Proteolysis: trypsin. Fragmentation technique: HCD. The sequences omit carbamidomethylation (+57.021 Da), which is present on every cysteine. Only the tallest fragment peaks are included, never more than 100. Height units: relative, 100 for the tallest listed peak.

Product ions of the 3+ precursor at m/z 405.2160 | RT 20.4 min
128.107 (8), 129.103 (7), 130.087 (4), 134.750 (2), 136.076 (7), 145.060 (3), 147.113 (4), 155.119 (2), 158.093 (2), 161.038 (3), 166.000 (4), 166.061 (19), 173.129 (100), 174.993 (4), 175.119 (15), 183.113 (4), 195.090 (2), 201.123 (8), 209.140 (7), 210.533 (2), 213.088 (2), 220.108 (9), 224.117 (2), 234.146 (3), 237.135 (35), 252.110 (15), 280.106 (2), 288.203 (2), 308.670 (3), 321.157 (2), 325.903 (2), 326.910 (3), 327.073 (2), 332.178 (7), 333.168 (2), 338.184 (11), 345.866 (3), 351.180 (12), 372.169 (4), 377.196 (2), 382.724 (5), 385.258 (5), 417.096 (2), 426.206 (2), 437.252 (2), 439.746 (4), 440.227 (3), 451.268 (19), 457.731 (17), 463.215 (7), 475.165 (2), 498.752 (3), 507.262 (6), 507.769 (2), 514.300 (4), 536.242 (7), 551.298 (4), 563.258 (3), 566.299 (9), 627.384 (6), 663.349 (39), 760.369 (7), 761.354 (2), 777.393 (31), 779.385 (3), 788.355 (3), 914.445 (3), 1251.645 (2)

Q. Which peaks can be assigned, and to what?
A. imm(Y) 136.076 | y1-NH3 158.093 | a2 173.129 | y1 175.119 | b2-H2O 183.113 | b2 201.123 | int(VH-CO) 209.140 | int(PD) 213.088 | int(HN-CO) 224.117 | int(VH) 237.135 | int(HN) 252.110 | y2-NH3 321.157 | y5++ 332.178 | y2 338.184 | int(VHN) 351.180 | b4 437.252 | y3 451.268 | y7++ 457.731 | y8-NH3++ 498.752 | y8++ 507.262 | b5 551.298 | y4 566.299 | y5 663.349 | y6-NH3 760.369 | y6 777.393 | y7 914.445

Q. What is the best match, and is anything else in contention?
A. {"SIVHNPDIYR": "near certain"}

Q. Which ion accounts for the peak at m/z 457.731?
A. That peak, m/z 457.731, is y7++: the last 7 residues (HNPDIYR), charge 2+.

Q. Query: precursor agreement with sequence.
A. A theoretical m/z of 405.2157 puts the error at +0.9 ppm.